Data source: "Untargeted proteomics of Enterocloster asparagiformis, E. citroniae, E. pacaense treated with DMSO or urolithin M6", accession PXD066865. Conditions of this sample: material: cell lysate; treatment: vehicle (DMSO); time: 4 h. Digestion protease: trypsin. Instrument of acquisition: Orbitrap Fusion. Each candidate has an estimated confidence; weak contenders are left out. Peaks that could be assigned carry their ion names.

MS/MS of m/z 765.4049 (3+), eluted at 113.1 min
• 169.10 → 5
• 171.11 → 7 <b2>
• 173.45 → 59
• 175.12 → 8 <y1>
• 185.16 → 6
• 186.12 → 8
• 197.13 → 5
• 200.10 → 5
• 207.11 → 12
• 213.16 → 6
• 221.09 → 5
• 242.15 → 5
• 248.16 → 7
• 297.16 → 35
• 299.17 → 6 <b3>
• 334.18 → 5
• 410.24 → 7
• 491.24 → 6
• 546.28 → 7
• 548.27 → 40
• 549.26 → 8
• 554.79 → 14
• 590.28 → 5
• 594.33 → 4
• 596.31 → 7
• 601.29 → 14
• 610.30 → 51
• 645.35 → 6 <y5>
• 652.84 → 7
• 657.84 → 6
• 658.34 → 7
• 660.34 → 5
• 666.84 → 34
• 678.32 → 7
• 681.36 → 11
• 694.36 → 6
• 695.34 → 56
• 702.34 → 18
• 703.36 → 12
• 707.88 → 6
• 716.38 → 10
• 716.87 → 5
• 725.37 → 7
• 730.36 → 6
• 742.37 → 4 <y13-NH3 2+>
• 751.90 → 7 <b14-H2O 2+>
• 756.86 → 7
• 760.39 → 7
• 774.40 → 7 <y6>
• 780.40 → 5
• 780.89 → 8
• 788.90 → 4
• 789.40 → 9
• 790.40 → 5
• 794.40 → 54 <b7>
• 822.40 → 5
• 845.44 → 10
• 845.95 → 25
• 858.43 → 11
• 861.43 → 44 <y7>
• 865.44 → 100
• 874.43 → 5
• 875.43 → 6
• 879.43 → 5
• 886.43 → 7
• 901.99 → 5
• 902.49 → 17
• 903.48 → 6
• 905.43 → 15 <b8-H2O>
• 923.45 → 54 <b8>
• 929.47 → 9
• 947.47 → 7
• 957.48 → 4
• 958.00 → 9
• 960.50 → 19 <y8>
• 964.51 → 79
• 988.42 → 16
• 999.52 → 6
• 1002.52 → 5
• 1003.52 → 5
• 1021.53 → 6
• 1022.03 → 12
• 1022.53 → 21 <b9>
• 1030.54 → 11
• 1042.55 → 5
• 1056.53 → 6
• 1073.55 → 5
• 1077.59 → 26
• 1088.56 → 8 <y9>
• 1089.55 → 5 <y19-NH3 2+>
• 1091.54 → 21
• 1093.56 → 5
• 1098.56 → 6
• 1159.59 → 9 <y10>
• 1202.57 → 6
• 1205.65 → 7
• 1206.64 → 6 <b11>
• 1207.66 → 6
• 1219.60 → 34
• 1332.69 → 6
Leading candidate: VAQYFGKEVLAQVSEEEVIR
Certainty: firm
Not ruled out: none
Modified residues: none | Calculated monoisotopic mass: 2293.1954 Da | Share of listed intensity explained: 21% | From protein: Galactokinase (ABID13_001014, A0A3E2VLC4) | Position in protein: 268-287 | Protein's organism: Enterocloster citroniae | Order taken from the database: V1-A2, Y4-K7, E16-I19